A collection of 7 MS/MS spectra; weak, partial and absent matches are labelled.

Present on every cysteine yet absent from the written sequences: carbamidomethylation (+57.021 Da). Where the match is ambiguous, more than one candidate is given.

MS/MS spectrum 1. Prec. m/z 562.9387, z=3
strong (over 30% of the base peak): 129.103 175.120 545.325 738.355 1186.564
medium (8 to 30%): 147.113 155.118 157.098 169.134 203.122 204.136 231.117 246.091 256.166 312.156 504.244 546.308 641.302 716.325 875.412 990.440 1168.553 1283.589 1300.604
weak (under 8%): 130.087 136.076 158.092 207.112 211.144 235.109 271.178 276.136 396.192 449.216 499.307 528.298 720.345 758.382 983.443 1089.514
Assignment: GVVMNPVDHPHGGGEGK
Match confidence: almost certain
Explained peaks: 147.113 is y1; 204.136 is y2; 504.244 is y6; 641.302 is y7; 738.355 is y8; 875.412 is y9; 990.440 is y10; 1089.514 is y11; 1186.564 is y12; 1300.604 is y13; 716.325 is y14^2+; 157.098 is b2; 256.166 is b3; 130.087 is y1-NH3; 720.345 is y8-H2O; 1168.553 is y12-H2O; 1283.589 is y13-NH3; 129.103 is a2; 203.122 is internal VM-CO; 231.117 is internal VM; 246.091 is internal MN; 312.156 is internal PVD; 449.216 is internal PVDH

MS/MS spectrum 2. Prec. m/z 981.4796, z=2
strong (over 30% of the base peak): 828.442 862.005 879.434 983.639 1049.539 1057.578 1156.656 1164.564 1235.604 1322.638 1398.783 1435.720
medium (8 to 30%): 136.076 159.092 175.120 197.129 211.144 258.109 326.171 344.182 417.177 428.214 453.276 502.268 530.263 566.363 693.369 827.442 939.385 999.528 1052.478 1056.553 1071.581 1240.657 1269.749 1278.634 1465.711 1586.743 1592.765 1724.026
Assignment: AADLGAGEILLNSMDADGTK
Match confidence: about even
Explained peaks: 1164.564 is y11; 258.109 is b3; 428.214 is b5

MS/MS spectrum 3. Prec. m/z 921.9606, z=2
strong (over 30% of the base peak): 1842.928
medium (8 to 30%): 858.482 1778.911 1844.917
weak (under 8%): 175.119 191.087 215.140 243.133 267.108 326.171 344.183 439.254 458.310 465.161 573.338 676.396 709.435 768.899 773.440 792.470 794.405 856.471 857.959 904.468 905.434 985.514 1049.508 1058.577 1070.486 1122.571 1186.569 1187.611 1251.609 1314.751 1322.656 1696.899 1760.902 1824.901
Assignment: EITLAEHEM[+15.9949]PGLM[+15.9949]AIR
Match confidence: highly likely
Explained peaks: 175.119 is y1; 773.440 is y7; 1049.508 is y9; 1186.569 is y10; 243.133 is b2; 344.183 is b3; 794.405 is b7; 1070.486 is b9; 709.435 is y7-CH4SO; 856.471 is y8-CH4SO; 985.514 is y9-CH4SO; 1122.571 is y10-CH4SO; 1251.609 is y11-CH4SO; 1322.656 is y12-CH4SO; 326.171 is b3-H2O; 439.254 is b4-H2O; 905.434 is b8-H2O; 215.140 is a2

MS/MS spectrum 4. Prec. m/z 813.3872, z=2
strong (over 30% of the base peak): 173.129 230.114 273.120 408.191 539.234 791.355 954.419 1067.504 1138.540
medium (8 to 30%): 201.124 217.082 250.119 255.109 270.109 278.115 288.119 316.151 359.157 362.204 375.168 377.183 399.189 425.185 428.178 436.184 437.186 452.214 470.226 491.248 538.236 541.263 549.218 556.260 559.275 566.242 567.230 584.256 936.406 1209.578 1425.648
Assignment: SIDTAAIYGNEEGTGK
Match confidence: almost certain
Explained peaks: 362.204 is y4; 491.248 is y5; 791.355 is y8; 954.419 is y9; 1067.504 is y10; 1138.540 is y11; 1209.578 is y12; 1425.648 is y14; 201.124 is b2; 316.151 is b3; 559.275 is b6; 936.406 is y9-H2O; 399.189 is b4-H2O; 470.226 is b5-H2O; 541.263 is b6-H2O; 173.129 is a2; 217.082 is internal DT; 270.109 is internal DTA-H2O; 288.119 is internal DTA; 359.157 is internal DTAA

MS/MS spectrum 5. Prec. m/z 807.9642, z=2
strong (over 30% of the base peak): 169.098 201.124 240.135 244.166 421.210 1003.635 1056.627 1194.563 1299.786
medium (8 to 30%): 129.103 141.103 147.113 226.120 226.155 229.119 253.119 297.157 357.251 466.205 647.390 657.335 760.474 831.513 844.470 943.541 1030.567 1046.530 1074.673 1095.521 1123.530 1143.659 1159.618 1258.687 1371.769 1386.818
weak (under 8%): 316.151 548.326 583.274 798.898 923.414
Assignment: DISPQAPTHVLVIPK
Match confidence: almost certain
Explained peaks: 147.113 is y1; 244.166 is y2; 357.251 is y3; 1003.635 is y9; 1074.673 is y10; 1299.786 is y12; 1386.818 is y13; 229.119 is b2; 316.151 is b3; 1046.530 is b10; 1159.618 is b11; 1258.687 is b12; 1371.769 is b13; 129.103 is y1-H2O; 226.155 is y2-H2O; 201.124 is a2; 141.103 is internal AP-CO; 169.098 is internal AP; 226.120 is internal PQ; 297.157 is internal PQA; 647.390 is internal PTHVLV

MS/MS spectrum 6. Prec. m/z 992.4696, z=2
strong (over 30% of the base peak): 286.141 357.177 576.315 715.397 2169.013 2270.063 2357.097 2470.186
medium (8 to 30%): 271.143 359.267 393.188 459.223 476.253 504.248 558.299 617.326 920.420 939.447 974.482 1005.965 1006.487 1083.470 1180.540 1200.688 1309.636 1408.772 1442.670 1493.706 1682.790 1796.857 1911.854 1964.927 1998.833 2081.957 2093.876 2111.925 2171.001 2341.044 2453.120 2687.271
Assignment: AGSTSSPSLLYGEPDM[+15.9949]TVR
Match confidence: about even
Explained peaks: 920.420 is y8; 1083.470 is y9; 1309.636 is y11; 1493.706 is y13

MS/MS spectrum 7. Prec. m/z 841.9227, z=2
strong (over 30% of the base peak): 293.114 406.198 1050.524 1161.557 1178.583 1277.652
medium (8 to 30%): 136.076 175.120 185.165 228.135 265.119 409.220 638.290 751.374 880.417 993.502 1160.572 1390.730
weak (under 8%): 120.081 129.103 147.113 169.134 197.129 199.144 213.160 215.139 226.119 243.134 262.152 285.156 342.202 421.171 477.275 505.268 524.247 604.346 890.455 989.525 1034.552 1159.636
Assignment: YEIVQGLEINDFSR
Match confidence: almost certain
Explained peaks: 175.120 is y1; 262.152 is y2; 409.220 is y3; 524.247 is y4; 638.290 is y5; 751.374 is y6; 880.417 is y7; 993.502 is y8; 1050.524 is y9; 1178.583 is y10; 1277.652 is y11; 1390.730 is y12; 293.114 is b2; 406.198 is b3; 505.268 is b4; 1160.572 is y10-H2O; 1161.557 is y10-NH3; 265.119 is a2; 477.275 is a4; 185.165 is internal IV-CO; 213.160 is internal IV; 215.139 is internal EI-CO; 228.135 is internal VQ; 243.134 is internal EI; 285.156 is internal VQG; 342.202 is internal EIV; 120.081 is immonium F; 136.076 is immonium Y

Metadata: This one is from Streptomyces rimosus subsp. rimosus. The proteins had been digested by trypsin. Acquired on Q Exactive HF. Multiply charged fragments may be listed at their singly charged m/z, since the data were charge-deconvoluted.